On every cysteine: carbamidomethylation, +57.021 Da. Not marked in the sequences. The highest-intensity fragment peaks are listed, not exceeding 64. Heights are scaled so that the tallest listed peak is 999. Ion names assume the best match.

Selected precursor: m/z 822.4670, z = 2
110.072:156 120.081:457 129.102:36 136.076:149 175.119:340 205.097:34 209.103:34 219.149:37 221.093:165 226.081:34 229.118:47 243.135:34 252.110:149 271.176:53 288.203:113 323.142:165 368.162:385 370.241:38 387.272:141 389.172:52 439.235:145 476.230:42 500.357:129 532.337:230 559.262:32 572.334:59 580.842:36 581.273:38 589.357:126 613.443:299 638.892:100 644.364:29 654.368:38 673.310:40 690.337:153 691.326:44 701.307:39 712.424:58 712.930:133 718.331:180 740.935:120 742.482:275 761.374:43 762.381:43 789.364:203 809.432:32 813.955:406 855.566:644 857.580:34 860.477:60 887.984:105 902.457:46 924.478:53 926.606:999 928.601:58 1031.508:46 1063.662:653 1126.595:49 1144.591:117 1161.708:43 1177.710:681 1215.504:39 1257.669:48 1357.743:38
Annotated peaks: 175.119 (y1 +R) | 288.203 (y2 +I) | 387.272 (y3 +V) | 500.357 (y4 +L) | 613.443 (y5 +L) | 742.482 (y6 +E) | 855.566 (y7 +L) | 926.606 (y8 +A) | 1063.662 (y9 +H) | 532.337 (y9++) | 1177.710 (y10 +N) | 589.357 (y10++) | 638.892 (y11++ +V) | 712.424 (y12++ +F) | 740.935 (y13++ +G) | 221.093 (b2 +YG) | 368.162 (b3 +F) | 581.273 (b5 +VN) | 718.331 (b6 +H) | 789.364 (b7 +A) | 902.457 (b8 +L) | 1031.508 (b9 +E) | 1144.591 (b10 +L) | 1257.669 (b11 +L) | 271.176 (y2-NH3) | 370.241 (y3-NH3) | 580.842 (y10-NH3++) | 701.307 (b6-NH3) | 690.337 (a6) | 761.374 (a7) | 813.955 (p-NH3++) | 205.097 (int GF) | 209.103 (int HA) | 243.135 (int LE) | 252.110 (int NH) | 110.072 (immonium H) | 120.081 (immonium F) | 136.076 (immonium Y)
Likeliest peptide: YGFVNHALELLVIR [0.99]
Calculated monoisotopic mass: 1642.9195 Da; Explained intensity: 84%; Bonds covered: 13 of 13; From protein: Guanylate cyclase soluble subunit beta-1 (GUCY1B1, Q02153); Organism: Homo sapiens; Measured neutral mass: 1642.919 Da

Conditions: Sample organism: Homo sapiens. Peptides were generated by digestion with trypsin. The fragmentation method was HCD.